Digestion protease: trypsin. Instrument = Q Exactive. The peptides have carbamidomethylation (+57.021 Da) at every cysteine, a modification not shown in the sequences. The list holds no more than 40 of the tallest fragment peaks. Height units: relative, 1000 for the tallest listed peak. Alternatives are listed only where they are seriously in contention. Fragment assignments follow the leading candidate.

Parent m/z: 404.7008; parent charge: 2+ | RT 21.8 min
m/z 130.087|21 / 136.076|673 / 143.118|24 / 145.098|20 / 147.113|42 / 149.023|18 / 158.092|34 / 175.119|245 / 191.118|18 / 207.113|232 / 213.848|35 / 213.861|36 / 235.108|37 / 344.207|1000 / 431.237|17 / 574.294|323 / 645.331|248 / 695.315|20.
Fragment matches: y1 = 175.12, y5 = 574.29, y6 = 645.33, b2 = 235.11, y1-NH3 = 158.09, a2 = 207.11, Imm-Y = 136.08
Top hit: YAGENVR
Confidence in the match: 0.90
Chemical formula: C34H53N11O12
Mass error: -0.6 ppm
Share of listed intensity explained: 59%
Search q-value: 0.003
Order not fixed by the main ion series: G3-V6